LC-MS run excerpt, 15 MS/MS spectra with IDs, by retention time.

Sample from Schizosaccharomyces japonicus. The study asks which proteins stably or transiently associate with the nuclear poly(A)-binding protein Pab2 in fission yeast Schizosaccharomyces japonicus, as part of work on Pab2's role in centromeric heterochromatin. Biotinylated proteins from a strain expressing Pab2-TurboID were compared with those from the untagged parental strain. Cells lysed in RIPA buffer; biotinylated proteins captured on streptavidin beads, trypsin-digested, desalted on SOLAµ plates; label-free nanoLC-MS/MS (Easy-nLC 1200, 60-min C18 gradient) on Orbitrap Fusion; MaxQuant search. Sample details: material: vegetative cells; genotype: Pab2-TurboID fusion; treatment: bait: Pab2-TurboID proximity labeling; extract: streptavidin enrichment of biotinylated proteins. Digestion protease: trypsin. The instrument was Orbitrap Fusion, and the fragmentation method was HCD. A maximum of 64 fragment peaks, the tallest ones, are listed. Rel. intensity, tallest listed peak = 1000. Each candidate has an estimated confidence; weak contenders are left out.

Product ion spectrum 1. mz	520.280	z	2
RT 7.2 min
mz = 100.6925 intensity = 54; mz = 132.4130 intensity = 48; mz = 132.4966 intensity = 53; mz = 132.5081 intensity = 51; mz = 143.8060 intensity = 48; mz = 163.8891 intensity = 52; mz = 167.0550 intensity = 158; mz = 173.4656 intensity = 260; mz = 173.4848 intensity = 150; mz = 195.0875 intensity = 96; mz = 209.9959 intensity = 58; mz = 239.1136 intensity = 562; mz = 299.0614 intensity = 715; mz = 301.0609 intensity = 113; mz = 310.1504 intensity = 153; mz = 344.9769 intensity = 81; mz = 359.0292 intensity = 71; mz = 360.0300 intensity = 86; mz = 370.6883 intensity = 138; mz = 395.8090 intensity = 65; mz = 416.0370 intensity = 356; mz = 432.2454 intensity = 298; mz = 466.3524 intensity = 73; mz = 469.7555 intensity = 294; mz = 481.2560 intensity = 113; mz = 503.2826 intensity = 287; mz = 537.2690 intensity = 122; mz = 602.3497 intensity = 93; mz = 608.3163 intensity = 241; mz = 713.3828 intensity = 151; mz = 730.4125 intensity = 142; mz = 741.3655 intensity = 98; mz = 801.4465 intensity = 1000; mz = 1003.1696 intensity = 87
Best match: THAQVAPSTK, very high
Fragment assignments:
b2 239.1136
b3 310.1504
y4 432.2454
y9(2+) 469.7555
y5 503.2826
y6 602.3497
b6 608.3163
y7-NH3 713.3828
y7 730.4125
y8 801.4465

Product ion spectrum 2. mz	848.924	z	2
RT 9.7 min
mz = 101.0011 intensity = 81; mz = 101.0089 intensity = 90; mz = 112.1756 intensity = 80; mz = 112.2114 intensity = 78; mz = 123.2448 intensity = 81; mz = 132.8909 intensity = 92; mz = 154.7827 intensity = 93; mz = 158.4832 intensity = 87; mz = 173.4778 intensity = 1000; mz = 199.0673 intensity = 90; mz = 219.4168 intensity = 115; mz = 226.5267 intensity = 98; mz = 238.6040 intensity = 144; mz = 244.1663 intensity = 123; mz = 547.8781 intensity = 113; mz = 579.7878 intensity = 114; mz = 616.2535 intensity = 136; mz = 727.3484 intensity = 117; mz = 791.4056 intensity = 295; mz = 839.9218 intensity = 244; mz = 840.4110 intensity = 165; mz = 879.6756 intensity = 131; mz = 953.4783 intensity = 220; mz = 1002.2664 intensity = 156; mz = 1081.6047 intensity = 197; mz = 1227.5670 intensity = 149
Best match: DKQEDKPEEKPEPK, high
Fragment assignments:
y2 244.1663
b5 616.2535
b12(2+) 727.3484
y13(2+) 791.4056
precursor-H2O(2+) 839.9218
precursor-NH3(2+) 840.4110
y8 953.4783
y9 1081.6047
b10 1227.5670

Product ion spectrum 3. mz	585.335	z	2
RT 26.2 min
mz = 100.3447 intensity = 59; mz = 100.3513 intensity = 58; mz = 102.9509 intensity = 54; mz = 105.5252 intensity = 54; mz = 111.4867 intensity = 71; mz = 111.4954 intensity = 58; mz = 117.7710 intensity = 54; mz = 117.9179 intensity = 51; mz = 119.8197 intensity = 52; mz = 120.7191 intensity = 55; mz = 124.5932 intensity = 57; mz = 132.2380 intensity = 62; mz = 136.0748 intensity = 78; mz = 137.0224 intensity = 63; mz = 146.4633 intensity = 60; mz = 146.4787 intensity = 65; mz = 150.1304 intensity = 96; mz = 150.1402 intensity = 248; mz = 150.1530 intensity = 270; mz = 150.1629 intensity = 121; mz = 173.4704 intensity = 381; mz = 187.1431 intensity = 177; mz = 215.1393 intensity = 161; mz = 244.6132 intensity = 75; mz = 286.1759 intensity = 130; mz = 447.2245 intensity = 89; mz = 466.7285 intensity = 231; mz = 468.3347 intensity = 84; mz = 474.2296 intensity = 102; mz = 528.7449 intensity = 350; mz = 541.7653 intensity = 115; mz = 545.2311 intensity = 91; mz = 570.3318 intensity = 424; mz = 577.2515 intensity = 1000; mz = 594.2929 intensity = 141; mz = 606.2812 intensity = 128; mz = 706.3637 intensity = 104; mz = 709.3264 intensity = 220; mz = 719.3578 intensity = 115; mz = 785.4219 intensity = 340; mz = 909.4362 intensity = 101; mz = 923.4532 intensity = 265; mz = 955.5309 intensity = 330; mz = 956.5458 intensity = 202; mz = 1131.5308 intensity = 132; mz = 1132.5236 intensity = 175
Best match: TLAVSQPGQIR, high
Fragment assignments:
a2 187.1431
b2 215.1393
b3 286.1759
y5 570.3318
y7 785.4219
y9 955.5309

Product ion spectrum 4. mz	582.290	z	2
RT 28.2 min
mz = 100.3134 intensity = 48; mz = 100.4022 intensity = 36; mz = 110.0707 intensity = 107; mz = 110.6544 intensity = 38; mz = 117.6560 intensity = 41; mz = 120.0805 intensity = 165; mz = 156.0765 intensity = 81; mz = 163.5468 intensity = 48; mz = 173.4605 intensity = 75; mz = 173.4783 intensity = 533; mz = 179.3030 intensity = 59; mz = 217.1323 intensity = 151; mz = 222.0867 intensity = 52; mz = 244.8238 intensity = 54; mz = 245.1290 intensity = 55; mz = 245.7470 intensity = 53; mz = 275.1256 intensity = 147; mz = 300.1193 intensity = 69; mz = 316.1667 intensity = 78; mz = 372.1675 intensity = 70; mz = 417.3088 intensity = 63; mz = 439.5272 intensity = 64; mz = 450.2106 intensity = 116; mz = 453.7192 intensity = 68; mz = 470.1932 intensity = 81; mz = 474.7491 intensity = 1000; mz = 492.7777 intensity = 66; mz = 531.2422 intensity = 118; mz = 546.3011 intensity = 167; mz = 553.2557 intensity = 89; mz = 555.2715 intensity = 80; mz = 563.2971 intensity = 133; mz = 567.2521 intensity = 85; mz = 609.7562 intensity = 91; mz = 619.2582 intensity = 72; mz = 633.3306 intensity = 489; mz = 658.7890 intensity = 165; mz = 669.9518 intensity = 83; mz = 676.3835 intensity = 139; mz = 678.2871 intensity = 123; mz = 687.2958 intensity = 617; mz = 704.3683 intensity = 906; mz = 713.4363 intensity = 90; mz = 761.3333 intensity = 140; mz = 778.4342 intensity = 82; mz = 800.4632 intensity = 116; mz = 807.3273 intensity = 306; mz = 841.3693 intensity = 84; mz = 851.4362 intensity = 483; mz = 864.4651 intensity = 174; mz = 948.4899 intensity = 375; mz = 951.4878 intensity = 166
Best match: DPSSTILQM(ox)R, high
Fragment assignments:
b3 300.1193
y3 450.2106
b5-H2O 470.1932
y4 563.2971
y5 676.3835
y7-CH4SO 800.4632
y7 864.4651
y8 951.4878
Probable co-eluting peptide: TDPFASANVSR/2 at m/z 582.79, with y5 546.3011, y6 633.3306, y7 704.3683, y8 851.4362, y9 948.4899

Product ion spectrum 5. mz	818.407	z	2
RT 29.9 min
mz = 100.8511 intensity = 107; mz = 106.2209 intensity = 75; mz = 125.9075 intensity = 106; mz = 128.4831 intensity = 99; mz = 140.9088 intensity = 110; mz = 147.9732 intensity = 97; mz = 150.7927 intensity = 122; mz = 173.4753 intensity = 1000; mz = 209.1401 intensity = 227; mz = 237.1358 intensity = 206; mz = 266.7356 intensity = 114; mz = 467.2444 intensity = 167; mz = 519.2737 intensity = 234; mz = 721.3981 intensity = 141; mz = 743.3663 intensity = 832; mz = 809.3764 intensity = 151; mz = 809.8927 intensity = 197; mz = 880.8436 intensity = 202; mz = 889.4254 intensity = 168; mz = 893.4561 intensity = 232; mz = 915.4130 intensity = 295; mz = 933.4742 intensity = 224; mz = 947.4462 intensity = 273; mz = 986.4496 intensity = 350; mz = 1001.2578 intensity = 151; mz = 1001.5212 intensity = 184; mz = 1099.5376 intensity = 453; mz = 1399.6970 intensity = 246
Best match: HVNSVLAGDPDLQDR, high
Fragment assignments:
a2 209.1401
b2 237.1358
b5-H2O 519.2737
b7 721.3981
y6 743.3663
precursor-NH3(2+) 809.8927
b9 893.4561
y8 915.4130
y9 986.4496
y10 1099.5376
y13 1399.6970

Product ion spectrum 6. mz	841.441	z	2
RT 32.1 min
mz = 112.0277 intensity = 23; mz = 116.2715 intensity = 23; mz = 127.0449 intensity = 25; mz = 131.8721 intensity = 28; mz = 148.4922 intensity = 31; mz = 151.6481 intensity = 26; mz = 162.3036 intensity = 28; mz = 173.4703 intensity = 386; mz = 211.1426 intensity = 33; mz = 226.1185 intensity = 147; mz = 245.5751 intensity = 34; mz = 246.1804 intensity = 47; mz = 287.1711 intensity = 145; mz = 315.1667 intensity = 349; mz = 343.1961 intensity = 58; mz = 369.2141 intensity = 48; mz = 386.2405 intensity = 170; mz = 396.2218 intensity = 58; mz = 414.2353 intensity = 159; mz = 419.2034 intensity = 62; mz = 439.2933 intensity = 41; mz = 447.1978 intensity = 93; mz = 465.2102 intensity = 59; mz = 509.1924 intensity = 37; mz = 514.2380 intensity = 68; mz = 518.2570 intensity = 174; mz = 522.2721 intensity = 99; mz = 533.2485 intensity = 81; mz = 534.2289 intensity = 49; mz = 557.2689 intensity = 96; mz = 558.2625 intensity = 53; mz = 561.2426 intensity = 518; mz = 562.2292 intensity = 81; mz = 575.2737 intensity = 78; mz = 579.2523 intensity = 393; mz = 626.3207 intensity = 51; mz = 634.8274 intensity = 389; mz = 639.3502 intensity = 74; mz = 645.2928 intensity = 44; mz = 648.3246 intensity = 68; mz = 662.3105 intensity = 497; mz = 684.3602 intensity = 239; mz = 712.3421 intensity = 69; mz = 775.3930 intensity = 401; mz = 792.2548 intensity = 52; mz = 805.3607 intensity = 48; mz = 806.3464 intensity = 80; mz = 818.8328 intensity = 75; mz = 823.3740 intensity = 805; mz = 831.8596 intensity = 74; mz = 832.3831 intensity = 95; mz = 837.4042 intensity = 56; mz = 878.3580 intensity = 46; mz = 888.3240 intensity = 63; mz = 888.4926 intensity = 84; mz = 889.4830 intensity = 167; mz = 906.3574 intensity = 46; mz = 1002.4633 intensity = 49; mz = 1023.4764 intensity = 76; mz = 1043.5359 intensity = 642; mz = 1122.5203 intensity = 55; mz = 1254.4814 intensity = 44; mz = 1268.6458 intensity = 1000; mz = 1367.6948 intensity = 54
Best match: ASGVVPQPQAVTDADVK, high
Fragment assignments:
y2 246.1804
a4 287.1711
b4 315.1667
y3-H2O 343.1961
a5 386.2405
b5-H2O 396.2218
b5 414.2353
y10(2+) 522.2721
y12-NH3(2+) 626.3207
y12(2+) 634.8274
b7 639.3502
y6 648.3246
y13(2+) 684.3602
y10 1043.5359
y12 1268.6458

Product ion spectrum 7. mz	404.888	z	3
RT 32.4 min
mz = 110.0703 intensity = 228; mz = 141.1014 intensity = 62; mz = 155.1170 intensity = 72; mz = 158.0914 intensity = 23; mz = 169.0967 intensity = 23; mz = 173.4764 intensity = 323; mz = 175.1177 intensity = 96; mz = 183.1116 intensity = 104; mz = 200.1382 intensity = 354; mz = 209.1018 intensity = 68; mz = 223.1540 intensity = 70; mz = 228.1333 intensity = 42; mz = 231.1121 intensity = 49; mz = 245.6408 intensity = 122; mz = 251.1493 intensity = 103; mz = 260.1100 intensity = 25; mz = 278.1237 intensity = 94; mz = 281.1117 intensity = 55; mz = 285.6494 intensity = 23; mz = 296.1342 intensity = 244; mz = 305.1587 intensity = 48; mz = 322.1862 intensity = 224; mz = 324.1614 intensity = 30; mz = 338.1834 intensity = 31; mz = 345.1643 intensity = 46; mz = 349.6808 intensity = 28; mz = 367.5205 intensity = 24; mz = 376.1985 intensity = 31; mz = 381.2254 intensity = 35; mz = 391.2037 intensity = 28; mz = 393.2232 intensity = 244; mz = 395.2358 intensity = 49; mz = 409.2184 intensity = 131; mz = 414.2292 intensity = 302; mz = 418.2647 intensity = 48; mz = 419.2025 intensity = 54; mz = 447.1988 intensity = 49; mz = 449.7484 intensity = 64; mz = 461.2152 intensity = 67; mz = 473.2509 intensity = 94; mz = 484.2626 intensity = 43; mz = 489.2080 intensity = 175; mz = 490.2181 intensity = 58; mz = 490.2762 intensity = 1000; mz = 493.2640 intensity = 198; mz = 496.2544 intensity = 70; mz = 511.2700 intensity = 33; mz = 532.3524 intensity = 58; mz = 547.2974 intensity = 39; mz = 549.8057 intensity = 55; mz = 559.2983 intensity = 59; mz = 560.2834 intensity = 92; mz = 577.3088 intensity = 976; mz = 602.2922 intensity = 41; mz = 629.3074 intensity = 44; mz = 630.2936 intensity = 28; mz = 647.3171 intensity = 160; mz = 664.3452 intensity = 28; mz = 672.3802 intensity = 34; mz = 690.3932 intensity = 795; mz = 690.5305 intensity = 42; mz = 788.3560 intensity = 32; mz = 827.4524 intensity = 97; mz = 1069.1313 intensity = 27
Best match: NLSAHLSPAFR, very high
Fragment assignments:
immonium H 110.0703
int. PA-CO 141.1014
y1-NH3 158.0914
int. PA 169.0967
y1 175.1177
a2 200.1382
int. AH 209.1018
int. HL-CO 223.1540
b2 228.1333
y4(2+) 245.6408
int. HL 251.1493
int. SAH-H2O 278.1237
int. SAH 296.1342
y2-NH3 305.1587
y2 322.1862
int. HLS 338.1834
y3-NH3 376.1985
y3 393.2232
int. LSAH 409.2184
y7(2+) 414.2292
y8(2+) 449.7484
y4-NH3 473.2509
y9-H2O(2+) 484.2626
y4 490.2762
y9(2+) 493.2640
y10(2+) 549.8057
y5-H2O 559.2983
y5-NH3 560.2834
y5 577.3088
y6-H2O 672.3802
y6 690.3932
y7 827.4524

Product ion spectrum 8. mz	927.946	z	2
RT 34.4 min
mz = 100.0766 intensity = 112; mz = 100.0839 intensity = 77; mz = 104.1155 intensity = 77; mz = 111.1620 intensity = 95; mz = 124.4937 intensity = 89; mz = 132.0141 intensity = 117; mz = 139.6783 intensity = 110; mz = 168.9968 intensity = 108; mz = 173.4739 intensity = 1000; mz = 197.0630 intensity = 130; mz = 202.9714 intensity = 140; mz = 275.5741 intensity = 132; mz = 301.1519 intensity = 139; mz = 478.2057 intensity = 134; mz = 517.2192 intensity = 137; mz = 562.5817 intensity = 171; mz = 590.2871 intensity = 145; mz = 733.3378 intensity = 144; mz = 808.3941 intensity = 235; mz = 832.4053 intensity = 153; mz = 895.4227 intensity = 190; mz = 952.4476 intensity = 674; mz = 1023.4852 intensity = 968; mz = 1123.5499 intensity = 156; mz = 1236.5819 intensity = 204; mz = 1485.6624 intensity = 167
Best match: TTITDSNVAGSAFSAEQR, high
Fragment assignments:
int. SNV 301.1519
y5 590.2871
b7 733.3378
y7 808.3941
b8 832.4053
y8 895.4227
y9 952.4476
y10 1023.4852
y12 1236.5819

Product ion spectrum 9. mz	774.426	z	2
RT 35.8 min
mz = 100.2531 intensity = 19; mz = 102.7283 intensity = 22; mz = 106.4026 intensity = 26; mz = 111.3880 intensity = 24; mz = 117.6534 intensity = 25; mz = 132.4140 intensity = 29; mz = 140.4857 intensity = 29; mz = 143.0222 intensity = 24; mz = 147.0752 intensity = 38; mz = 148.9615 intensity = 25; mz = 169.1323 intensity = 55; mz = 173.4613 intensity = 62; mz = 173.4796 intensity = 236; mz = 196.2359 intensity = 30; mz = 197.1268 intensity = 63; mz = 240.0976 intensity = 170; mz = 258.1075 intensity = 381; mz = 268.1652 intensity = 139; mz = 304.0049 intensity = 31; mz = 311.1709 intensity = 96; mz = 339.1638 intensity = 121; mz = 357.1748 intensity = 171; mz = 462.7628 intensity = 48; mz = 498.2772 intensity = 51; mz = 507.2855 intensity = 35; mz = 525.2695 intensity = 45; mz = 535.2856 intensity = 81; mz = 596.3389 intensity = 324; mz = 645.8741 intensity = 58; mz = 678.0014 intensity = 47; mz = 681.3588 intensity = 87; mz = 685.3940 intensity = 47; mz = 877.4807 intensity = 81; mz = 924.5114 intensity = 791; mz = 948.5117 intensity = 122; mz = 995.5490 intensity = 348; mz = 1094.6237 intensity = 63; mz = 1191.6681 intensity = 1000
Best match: EQVPVAPAAADAIAPK, high
Fragment assignments:
int. VP-CO 169.1323
int. VP 197.1268
b2-H2O 240.0976
b2 258.1075
int. PVA 268.1652
int. APAA 311.1709
b3-H2O 339.1638
b3 357.1748
y10(2+) 462.7628
y11(2+) 498.2772
b5-H2O 535.2856
y13(2+) 596.3389
y14(2+) 645.8741
y7 685.3940
y10 924.5114
y11 995.5490
y12 1094.6237
y13 1191.6681

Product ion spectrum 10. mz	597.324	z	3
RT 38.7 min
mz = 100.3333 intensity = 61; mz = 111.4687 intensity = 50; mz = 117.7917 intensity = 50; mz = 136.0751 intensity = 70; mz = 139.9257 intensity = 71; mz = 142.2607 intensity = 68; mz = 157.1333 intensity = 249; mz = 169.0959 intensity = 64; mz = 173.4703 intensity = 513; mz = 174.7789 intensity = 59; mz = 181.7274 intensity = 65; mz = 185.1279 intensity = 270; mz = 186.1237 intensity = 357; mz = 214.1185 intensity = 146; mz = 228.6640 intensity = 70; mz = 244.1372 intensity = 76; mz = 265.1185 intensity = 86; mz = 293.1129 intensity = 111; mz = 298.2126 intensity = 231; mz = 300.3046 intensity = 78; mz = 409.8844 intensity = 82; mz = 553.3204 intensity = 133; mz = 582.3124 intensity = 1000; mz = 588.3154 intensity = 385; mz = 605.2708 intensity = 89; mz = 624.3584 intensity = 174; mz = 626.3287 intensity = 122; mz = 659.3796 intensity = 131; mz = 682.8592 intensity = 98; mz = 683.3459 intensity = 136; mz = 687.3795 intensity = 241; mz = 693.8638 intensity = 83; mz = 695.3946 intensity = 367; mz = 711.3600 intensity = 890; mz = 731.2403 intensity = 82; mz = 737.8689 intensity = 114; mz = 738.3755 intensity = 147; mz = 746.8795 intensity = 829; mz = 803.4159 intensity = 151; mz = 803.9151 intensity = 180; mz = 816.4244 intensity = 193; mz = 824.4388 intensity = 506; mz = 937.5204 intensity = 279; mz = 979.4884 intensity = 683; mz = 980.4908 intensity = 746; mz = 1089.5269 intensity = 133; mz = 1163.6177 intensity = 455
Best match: ALIAGGGSPEIEAAQHLR, very high
Fragment assignments:
a2 157.1333
b2 185.1279
b3 298.2126
y4 553.3204
y10(2+) 582.3124
y5 624.3584
y6 695.3946
y14(2+) 711.3600
y15-H2O(2+) 737.8689
y15-H2O(2+) iso1 738.3755
y15(2+) 746.8795
y16(2+) 803.4159
y16(2+) iso1 803.9151
y7 824.4388
y8 937.5204
y10 1163.6177

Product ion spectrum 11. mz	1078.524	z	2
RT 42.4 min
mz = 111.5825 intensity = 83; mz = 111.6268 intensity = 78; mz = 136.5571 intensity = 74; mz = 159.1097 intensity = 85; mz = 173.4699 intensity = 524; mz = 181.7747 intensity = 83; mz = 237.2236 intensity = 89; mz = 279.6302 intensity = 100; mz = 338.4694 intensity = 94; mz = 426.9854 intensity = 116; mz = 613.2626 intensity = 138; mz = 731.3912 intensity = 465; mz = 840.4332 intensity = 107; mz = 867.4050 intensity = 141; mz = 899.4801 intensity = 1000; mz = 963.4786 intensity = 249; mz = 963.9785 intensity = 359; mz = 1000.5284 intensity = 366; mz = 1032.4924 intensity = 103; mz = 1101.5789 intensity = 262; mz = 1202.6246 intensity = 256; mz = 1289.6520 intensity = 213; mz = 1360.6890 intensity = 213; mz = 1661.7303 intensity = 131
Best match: ETPSFSFASTTTPAPSVATEK, high
Fragment assignments:
y7 731.3912
y9 899.4801
y19(2+) 963.4786
y19(2+) iso1 963.9785
y10 1000.5284
y11 1101.5789
y12 1202.6246
y13 1289.6520
y14 1360.6890

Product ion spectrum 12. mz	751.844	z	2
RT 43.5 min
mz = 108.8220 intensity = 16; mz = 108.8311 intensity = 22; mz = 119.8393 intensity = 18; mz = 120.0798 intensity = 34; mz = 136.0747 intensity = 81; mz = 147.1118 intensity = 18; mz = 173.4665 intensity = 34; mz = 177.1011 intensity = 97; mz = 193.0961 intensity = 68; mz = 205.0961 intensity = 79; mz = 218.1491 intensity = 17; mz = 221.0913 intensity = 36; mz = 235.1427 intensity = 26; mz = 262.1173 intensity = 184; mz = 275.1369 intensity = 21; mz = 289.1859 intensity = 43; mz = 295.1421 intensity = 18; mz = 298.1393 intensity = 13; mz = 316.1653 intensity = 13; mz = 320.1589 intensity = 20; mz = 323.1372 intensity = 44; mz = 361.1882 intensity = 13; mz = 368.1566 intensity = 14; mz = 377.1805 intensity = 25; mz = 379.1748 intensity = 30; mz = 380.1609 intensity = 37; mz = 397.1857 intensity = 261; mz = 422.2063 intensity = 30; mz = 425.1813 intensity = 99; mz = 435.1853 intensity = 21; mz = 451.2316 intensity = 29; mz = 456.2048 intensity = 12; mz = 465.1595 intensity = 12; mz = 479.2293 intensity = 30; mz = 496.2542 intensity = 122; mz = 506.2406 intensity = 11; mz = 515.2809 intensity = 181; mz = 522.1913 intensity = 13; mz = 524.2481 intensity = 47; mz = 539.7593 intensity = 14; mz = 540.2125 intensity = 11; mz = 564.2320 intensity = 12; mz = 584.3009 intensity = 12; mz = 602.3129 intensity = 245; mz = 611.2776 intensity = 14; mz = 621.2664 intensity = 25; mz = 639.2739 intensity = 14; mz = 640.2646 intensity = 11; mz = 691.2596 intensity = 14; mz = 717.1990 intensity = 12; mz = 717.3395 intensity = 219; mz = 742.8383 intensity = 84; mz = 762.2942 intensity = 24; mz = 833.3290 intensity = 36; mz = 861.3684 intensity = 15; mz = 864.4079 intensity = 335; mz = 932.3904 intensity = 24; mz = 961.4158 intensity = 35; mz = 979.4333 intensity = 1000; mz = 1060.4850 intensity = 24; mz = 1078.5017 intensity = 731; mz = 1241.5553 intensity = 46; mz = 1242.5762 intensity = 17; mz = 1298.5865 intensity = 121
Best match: GFGYVDFDSPEAAK, very high
Fragment assignments:
immonium F 120.0798
immonium Y 136.0747
y1 147.1118
a2 177.1011
int. GY-CO 193.0961
b2 205.0961
y2 218.1491
int. GY 221.0913
b3 262.1173
y3 289.1859
int. PEA 298.1393
int. GYV 320.1589
int. FGY 368.1566
a4 397.1857
b4 425.1813
int. GYVD 435.1853
int. DFDS 465.1595
a5 496.2542
b5-H2O 506.2406
y5 515.2809
b5 524.2481
y10(2+) 539.7593
y6-H2O 584.3009
y6 602.3129
a6 611.2776
b6-H2O 621.2664
b6 639.2739
y7 717.3395
precursor-H2O(2+) 742.8383
y8 864.4079
y9-H2O 961.4158
y9 979.4333
y10-H2O 1060.4850
y10 1078.5017
y11 1241.5553
y12 1298.5865

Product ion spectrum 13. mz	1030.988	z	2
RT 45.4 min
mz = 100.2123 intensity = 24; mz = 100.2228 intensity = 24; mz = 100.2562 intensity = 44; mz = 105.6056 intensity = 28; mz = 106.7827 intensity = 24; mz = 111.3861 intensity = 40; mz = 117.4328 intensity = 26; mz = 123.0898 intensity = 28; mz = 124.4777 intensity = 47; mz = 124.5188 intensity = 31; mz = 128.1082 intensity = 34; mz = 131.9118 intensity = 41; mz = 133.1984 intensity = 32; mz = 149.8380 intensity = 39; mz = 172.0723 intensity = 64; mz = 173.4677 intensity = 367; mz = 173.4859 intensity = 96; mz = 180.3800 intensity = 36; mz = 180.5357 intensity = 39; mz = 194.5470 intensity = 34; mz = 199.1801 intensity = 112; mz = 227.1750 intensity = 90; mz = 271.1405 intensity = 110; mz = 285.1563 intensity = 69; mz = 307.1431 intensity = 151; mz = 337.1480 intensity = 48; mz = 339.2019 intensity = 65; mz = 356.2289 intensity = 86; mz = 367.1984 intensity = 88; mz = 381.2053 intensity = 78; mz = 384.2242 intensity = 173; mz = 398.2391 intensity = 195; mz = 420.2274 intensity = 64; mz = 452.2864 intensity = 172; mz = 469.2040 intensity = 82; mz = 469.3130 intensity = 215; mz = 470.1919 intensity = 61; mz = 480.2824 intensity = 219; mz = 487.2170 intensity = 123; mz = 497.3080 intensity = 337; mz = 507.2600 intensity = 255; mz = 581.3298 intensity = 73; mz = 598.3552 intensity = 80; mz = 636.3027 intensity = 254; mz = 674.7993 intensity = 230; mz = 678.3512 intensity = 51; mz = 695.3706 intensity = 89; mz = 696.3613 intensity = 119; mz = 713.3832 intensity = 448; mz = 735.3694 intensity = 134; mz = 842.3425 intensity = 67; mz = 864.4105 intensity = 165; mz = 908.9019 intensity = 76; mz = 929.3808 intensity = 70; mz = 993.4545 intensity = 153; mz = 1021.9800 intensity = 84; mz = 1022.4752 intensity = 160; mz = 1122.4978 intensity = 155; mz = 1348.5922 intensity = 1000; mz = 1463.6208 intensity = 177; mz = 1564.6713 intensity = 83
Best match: LLGNVTDPEEEEVESLC(cam)K, very high
Fragment assignments:
int. GN 172.0723
a2 199.1801
b2 227.1750
int. GNV 271.1405
int. LGN 285.1563
y2 307.1431
int. LGNV 384.2242
b4 398.2391
y3 420.2274
a5 469.3130
b5-NH3 480.2824
b5 497.3080
y4 507.2600
b6-NH3 581.3298
b6 598.3552
y5 636.3027
y11(2+) 674.7993
b7-H2O 695.3706
b7-NH3 696.3613
b7 713.3832
y6 735.3694
y7 864.4105
y16-H2O(2+) 908.9019
y8 993.4545
precursor-H2O(2+) 1021.9800
precursor-NH3(2+) 1022.4752
y9 1122.4978
y11 1348.5922
y12 1463.6208
y13 1564.6713

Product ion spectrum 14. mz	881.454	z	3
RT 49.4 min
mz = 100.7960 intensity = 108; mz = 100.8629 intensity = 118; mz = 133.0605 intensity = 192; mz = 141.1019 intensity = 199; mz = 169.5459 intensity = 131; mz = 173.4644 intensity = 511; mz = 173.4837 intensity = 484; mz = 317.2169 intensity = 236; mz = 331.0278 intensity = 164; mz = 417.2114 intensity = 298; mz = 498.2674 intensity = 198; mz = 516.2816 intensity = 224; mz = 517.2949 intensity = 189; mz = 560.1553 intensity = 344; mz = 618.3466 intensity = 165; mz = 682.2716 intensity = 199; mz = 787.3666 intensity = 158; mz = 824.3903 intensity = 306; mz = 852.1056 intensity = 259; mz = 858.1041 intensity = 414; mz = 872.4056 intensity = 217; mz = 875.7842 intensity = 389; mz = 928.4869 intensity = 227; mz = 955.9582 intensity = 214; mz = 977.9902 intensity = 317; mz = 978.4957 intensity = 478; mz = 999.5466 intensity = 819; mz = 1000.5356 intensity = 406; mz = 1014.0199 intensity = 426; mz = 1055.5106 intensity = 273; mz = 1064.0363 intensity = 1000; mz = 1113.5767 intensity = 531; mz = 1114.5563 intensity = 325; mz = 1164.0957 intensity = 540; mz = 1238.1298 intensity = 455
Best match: APFTVTATYSHPEQLPGNITAELGK, high
Fragment assignments:
a2 141.1019
y3 317.2169
b4 417.2114
b5-H2O 498.2674
b5 516.2816
y5 517.2949
y6 618.3466
precursor-NH3(3+) 875.7842
y18(2+) 977.9902
y18(2+) iso1 978.4957
y10 999.5466
y20-NH3(2+) 1055.5106
y20(2+) 1064.0363
y21(2+) 1113.5767
y22(2+) 1164.0957

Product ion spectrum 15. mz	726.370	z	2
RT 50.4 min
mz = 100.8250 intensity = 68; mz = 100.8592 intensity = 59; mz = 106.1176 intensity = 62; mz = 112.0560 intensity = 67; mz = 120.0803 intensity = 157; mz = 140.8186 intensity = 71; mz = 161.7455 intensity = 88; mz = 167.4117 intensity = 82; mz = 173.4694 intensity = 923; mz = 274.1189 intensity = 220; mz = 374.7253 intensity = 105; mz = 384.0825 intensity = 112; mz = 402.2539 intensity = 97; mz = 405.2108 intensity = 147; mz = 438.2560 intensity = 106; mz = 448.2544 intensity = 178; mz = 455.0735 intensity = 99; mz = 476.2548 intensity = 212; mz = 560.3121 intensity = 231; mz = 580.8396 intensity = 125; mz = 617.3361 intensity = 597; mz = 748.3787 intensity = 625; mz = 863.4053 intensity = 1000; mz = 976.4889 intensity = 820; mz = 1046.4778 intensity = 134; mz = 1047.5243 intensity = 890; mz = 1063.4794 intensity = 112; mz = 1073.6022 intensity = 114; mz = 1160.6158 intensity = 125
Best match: GSFLALDMGGTNLR, very high
Fragment assignments:
immonium F 120.0803
b3-H2O 274.1189
y3 402.2539
b4 405.2108
a5 448.2544
b5 476.2548
y5 560.3121
y6 617.3361
y7 748.3787
y8 863.4053
y9 976.4889
y10 1047.5243
y11 1160.6158